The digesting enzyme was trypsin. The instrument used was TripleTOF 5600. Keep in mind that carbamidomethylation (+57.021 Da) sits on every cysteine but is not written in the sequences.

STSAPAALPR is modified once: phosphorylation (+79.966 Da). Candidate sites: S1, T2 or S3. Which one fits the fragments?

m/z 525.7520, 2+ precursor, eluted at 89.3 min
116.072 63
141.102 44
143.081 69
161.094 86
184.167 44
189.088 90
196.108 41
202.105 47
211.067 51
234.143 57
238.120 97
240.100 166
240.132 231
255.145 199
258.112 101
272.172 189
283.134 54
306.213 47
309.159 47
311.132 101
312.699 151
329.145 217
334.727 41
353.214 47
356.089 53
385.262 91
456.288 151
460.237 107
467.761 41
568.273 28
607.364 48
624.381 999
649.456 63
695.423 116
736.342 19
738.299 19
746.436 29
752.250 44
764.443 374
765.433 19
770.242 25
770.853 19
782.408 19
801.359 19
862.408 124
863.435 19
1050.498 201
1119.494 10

A fit to b2 at 189.088 and y8 at 862.408 is obtained with S3 and not with T2. Checked against b2 at 189.088 and y8 at 862.408: S3 fits, no fit for S1. Modification site S3, peptide STS(+79.97)APAALPR.

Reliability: almost certain, 99%
Peak identities:
mz,ion
143.081,int(AA)
161.094,a2
189.088,b2
255.145,y2-NH3
258.112,b3-H3PO4
272.172,y2
312.699,y6++
329.145,b4-H3PO4
356.089,b3
385.262,y3
456.288,y4
568.273,b7-H3PO4
607.364,y6-NH3
624.381,y6
695.423,y7
764.443,y8-H3PO4
862.408,y8
1050.498,p